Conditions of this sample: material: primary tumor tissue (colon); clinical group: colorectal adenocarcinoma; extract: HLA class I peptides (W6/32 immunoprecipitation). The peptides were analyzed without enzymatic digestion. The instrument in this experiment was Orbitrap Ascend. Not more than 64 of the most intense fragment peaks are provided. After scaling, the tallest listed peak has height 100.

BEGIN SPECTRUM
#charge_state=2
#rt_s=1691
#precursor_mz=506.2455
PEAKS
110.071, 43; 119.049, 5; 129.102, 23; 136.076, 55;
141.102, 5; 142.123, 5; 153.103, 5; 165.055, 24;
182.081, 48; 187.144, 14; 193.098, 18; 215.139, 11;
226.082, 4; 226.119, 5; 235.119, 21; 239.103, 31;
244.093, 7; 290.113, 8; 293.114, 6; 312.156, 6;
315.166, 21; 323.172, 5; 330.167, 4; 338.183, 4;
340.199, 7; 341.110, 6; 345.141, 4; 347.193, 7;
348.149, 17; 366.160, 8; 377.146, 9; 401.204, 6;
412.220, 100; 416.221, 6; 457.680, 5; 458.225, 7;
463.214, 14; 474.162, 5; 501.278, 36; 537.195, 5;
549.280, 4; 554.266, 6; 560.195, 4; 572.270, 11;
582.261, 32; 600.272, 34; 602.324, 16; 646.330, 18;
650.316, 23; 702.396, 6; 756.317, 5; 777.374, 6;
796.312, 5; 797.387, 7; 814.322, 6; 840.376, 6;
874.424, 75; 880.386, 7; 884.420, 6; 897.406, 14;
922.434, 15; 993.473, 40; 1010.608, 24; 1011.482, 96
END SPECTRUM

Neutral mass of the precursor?
1010.476 Da. Working: subtract the proton mass 1.00728 from the m/z, then multiply by 2.

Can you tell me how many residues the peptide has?
A total of 9 residues.

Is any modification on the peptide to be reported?
No, there is none to report.

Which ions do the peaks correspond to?
315.166 = y3 +PQA | 412.220 = y4 +P | 549.280 = y5 +H | 646.330 = y6 +P | 777.374 = y7 +M | 874.424 = y8 +P | 235.119 = b2 +HP | 366.160 = b3 +M | 463.214 = b4 +P | 600.272 = b5 +H | 922.434 = b8 +PPQ | 348.149 = b3-H2O | 582.261 = b5-H2O | 1011.482 = precursor | 323.172 = int PPQ | 110.071 = immonium H

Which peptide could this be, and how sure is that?
HPMPHPPQA, probability 0.99